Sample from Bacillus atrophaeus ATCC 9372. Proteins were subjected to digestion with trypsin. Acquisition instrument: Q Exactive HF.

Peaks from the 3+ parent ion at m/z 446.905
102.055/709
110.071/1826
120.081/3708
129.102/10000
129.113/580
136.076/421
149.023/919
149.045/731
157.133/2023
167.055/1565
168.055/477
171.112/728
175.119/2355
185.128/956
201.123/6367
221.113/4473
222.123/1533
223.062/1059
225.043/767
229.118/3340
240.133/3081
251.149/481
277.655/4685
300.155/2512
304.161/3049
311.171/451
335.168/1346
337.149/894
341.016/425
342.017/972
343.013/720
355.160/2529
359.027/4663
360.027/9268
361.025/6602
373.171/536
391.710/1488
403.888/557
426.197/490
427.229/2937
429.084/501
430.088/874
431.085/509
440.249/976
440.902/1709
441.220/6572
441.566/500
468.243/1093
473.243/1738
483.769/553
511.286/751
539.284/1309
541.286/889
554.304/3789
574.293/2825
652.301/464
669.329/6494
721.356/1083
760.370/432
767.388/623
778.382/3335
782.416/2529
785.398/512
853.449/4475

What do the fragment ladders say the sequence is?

The uncharged mass of the precursor at m/z 446.905 (3+) is 1337.693 Da.

Starting from water plus a proton (19.018), the y series reads from the C-terminus:
y1 175.119: +156.101 = R
y2 304.161: +129.042 = E
y3 441.220: +137.059 = H
y4 554.304: +113.084 = L/I
y5 669.329: +115.025 = D
y6 782.416: +113.087 = L/I
y7 853.449: +71.033 = A
Beyond the last y ion, up to the whole peptide (MH+): 485.25 = a stretch that the mass alone does not identify

b ions in order from the N-terminus, measured from a proton (1.007):
b(n) 373.171: +372.164 = perhaps W + W
b(n) 785.398: +412.227 = a stretch that the mass alone does not identify

Across the two ladders, b 373.171 to the complement of y 853.449: 113.09 = L/I

What the steps support is [372.164 Da]LALDLHER; they leave the rest open. I and L are not distinguished.

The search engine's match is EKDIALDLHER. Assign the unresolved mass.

Gap 372.164 -> EKD (372.164)
Total: 1337.694 Da calculated, 1337.693 Da from the precursor.

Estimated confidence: 0.99
Ions assigned: 102.055 a1 | 110.071 immonium H | 129.113 immonium R | 157.133 int(IA-CO) | 175.119 y1 | 185.128 int(IA) | 201.123 int(DI-CO) | 221.113 y3^2 | 229.118 int(DI) | 240.133 b2-H2O | 251.149 int(LH) | 277.655 y4^2 | 300.155 int(DIA) | 304.161 y2 | 335.168 y5^2 | 355.160 b3-H2O | 373.171 b3 | 391.710 y6^2 | 403.888 y10^3 | 427.229 y7^2 | 440.902 precursor-H2O^3 | 441.220 y3 | 468.243 b4-H2O | 483.769 y8^2 | 539.284 b5-H2O | 541.286 y9^2 | 554.304 y4 | 652.301 y5-NH3 | 669.329 y5 | 767.388 b7-H2O | 782.416 y6 | 785.398 b7 | 853.449 y7